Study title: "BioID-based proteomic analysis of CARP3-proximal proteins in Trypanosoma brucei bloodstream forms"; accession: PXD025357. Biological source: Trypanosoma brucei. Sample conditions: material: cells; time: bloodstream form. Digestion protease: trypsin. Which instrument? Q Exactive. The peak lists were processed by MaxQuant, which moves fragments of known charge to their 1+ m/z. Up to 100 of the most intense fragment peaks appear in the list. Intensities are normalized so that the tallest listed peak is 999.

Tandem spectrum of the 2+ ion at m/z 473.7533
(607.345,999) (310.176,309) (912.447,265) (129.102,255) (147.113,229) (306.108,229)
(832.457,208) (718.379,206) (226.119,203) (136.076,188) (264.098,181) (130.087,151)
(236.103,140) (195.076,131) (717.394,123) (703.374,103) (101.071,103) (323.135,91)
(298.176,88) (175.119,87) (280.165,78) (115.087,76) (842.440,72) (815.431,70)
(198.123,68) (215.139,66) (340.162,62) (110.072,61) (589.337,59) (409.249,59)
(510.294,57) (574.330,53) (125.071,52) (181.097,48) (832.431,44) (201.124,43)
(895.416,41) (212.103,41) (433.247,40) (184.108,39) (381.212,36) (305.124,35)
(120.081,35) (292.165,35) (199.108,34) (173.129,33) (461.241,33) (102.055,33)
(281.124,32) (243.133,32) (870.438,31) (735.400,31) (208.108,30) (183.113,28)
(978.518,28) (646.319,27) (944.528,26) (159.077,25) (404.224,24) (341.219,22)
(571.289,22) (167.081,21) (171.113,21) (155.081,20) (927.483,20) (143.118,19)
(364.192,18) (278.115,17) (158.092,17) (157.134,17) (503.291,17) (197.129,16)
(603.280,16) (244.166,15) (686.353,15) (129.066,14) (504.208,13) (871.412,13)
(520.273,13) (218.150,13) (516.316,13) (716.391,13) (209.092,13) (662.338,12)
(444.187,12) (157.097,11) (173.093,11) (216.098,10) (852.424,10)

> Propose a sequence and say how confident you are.
1. NPQPTVYK - 0.99

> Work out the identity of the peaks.
  101.071 Q immonium
  129.102 y(1)-18
  130.087 y(1)-17
  136.076 Y immonium
  147.113 y(1)
  171.113 PT-28 internal
  173.129 TV-28 internal
  181.097 PT-18 internal
  183.113 TV-18 internal
  184.108 a(2)
  195.076 b(2)-17
  198.123 PQ-28 internal
  199.108 PT internal
  201.124 TV internal
  212.103 b(2)
  226.119 PQ internal
  280.165 PTV-18 internal
  292.165 y(2)-18
  298.176 PTV internal
  310.176 y(2)
  323.135 b(3)-17
  340.162 b(3)
  409.249 y(3)
  461.241 PTVY internal
  510.294 y(4)
  589.337 y(5)-18
  607.345 y(5)
  686.353 PQPTVY internal
  717.394 y(6)-18
  718.379 y(6)-17
  735.400 y(6)
  815.431 y(7)-17
  832.457 y(7)

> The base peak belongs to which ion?
That peak, m/z 607.345, is y(5): the last 5 residues (PTVYK), charge 1+.

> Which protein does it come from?
60S ribosomal protein L18a (Tb10.70.3510, Q382C4), residues 21 to 28.

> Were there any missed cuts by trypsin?
It has none.

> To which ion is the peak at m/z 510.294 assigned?
m/z 510.294 corresponds to y(4), i.e. the last 4 residues (TVYK), charge 1+.